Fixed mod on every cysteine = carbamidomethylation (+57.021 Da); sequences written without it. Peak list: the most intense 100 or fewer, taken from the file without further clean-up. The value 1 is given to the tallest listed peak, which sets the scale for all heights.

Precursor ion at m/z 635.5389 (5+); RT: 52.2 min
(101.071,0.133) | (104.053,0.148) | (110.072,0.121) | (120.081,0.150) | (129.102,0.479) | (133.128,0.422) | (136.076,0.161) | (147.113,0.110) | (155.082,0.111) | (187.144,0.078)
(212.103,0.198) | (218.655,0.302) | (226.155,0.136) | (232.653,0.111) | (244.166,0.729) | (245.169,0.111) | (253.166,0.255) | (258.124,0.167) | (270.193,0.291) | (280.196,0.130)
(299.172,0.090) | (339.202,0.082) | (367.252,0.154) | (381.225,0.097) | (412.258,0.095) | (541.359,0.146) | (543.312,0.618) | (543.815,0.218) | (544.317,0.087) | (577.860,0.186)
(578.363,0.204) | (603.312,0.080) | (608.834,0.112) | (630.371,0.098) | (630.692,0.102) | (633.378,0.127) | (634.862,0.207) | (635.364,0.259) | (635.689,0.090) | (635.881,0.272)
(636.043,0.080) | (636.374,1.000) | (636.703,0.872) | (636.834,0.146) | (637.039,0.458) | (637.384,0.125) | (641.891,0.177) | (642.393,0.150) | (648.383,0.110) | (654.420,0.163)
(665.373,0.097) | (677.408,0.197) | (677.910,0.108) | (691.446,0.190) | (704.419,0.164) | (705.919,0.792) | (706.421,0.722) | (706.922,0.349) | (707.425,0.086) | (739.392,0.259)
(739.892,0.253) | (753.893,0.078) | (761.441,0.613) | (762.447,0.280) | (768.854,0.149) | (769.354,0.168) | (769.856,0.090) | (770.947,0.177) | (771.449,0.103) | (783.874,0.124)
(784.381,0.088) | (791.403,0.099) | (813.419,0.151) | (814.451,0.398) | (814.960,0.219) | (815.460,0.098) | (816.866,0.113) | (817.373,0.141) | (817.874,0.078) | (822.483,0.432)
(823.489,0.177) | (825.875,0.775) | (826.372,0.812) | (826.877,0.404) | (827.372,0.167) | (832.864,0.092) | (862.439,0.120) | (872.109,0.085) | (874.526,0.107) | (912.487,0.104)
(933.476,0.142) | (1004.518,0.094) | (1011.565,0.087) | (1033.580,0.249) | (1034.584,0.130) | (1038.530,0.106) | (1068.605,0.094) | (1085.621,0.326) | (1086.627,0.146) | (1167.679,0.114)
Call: IRPPPSSSSWHSGCNLGAQGTTLKPLTVPK - secure
Mods: only the fixed ones; Elemental formula: C139H225N41O42S; Error: +4.1 ppm; Explained intensity: 40%; Species: Homo sapiens
Peak labels: {"101.071": "Imm-Q", "110.072": "Imm-H", "129.102": "y1-H2O", "147.113": "y1", "226.155": "y2-H2O", "232.653": "b4 2+", "244.166": "y2", "245.169": "y2 13C", "253.166": "b2-NH3", "270.193": "b2", "577.860": "y11 2+", "578.363": "y11 2+ 13C", "630.371": "b6-H2O", "633.378": "y12-NH3 2+", "641.891": "y12 2+", "642.393": "y12 2+ 13C", "648.383": "b6", "654.420": "y6", "677.408": "y13 2+", "677.910": "y13 2+ 13C", "705.919": "y14 2+", "706.421": "y14 2+ 13C", "706.922": "y14 2+ 13C2", "707.425": "y14 2+ 13C3", "768.854": "b14 2+", "769.354": "b14 2+ 13C", "769.856": "b14 2+ 13C2", "816.866": "b15-H2O 2+", "817.373": "b15-H2O 2+ 13C", "817.874": "b15-H2O 2+ 13C2", "825.875": "b15 2+", "826.372": "b15 2+ 13C", "826.877": "b15 2+ 13C2", "827.372": "b15 2+ 13C3"}

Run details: Sample from Homo sapiens. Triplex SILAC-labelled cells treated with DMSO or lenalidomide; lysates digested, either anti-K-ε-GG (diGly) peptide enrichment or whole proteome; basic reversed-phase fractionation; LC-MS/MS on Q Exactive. Sample details: extract: whole proteome; method: triplex SILAC (light/medium/heavy), basic reversed-phase fractionation, Q Exactive; silac mix: light DMSO, medium lenalidomide 1 uM, heavy lenalidomide 10 uM; fraction: 08. Proteolytic enzyme: trypsin. Fragmentation: HCD.